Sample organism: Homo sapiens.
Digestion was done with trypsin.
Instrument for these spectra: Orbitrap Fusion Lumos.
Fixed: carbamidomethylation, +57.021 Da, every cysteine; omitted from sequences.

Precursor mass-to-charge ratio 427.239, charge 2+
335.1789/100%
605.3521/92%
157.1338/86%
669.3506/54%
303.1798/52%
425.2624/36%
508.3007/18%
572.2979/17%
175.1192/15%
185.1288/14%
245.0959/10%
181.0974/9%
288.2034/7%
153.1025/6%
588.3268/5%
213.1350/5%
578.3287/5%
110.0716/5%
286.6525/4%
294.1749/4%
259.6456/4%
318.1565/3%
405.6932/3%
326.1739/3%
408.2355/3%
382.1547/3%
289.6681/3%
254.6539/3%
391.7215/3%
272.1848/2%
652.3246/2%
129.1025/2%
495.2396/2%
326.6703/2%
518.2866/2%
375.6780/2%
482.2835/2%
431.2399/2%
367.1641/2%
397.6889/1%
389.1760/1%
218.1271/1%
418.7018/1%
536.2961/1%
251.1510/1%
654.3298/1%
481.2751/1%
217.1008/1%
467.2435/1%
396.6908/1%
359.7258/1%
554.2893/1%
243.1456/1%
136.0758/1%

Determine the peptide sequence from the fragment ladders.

The precursor has m/z 427.239 and charge 2+, which gives a neutral mass of 852.463 Da.

y ions in order from the C-terminus, measured from water plus a proton (19.018):
y1 175.1192: +156.1014 = R
y2 288.2034: +113.0842 = L/I
y3 425.2624: +137.0590 = H
y4 572.2979: +147.0355 = M(+15.99)
y5 669.3506: +97.0527 = P
How far from the last y ion to MH+? 184.12 = a gap that could be A + L/I

So far the sequence reads [184.12]PM[Oxidation]HLR, with masses in place of the unread parts. L is written for L/I.

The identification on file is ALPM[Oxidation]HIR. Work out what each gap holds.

AL weighs 184.121, for the gap of 184.12.
Whole peptide: calculated 852.464 Da, measured 852.463.

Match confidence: near certain
Fragment ions: 110.0716 [Imm-H] | 157.1338 [a2] | 175.1192 [y1] | 185.1288 [b2] | 217.1008 [int PM[Oxidation]-CO] | 245.0959 [int PM[Oxidation]] | 251.1510 [int HI] | 254.6539 [y4-CH4SO^2] | 286.6525 [y4^2] | 288.2034 [y2] | 303.1798 [y5-CH4SO^2] | 335.1789 [y5^2] | 382.1547 [int PM[Oxidation]H] | 391.7215 [y6^2] | 408.2355 [y3-NH3] | 425.2624 [y3] | 495.2396 [int LPM[Oxidation]H] | 508.3007 [y4-CH4SO] | 554.2893 [y4-H2O] | 572.2979 [y4] | 605.3521 [y5-CH4SO] | 652.3246 [y5-NH3] | 669.3506 [y5]